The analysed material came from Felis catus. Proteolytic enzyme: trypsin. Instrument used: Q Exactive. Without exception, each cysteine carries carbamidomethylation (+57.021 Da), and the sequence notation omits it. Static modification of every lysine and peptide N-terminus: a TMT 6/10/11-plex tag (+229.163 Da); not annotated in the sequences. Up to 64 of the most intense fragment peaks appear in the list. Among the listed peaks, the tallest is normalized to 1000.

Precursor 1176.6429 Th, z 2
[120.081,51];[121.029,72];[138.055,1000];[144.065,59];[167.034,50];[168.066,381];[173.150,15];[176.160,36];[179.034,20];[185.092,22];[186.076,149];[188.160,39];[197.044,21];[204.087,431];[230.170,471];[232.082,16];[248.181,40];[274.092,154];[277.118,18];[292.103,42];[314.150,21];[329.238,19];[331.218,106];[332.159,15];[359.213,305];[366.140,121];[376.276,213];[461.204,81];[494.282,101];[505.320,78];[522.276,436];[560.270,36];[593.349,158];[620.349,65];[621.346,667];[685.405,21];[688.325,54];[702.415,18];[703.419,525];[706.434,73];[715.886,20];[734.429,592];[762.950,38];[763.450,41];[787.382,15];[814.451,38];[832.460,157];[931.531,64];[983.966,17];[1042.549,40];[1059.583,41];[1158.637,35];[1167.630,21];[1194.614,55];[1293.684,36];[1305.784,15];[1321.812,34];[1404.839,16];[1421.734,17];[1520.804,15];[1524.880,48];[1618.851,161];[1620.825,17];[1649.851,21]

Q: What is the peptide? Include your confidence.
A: EYVLPSFEVQVEPTEK, probability 99%

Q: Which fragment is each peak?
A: Imm-F at 120.08 | PS internal at 185.09 | intact tag at 230.17 | FE internal at 277.12 | PSF-H2O internal at 314.15 | a1 at 331.22 | PSF internal at 332.16 | b1 at 359.21 | y1 at 376.28 | PSFE internal at 461.20 | a2 at 494.28 | y2 at 505.32 | b2 at 522.28 | PSFEV internal at 560.27 | a3 at 593.35 | b3 at 621.35 | y4-H2O at 685.41 | PSFEVQ internal at 688.33 | y4 at 703.42 | a4 at 706.43 | b4 at 734.43 | y5-H2O at 814.45 | y5 at 832.46 | y6 at 931.53 | y7-NH3 at 1042.55 | y7 at 1059.58 | y8 at 1158.64 | parent-H2O(2+) at 1167.63 | b8 at 1194.61 | b9 at 1293.68 | b10 at 1421.73 | b11 at 1520.80 | y12 at 1618.85 | b12 at 1649.85

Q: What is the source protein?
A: Complement C3 (C3, A0ABI8ASK7), residues 226 to 241.

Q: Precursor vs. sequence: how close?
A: The theoretical value, m/z 1176.6406, yields a relative error of +2.0 ppm.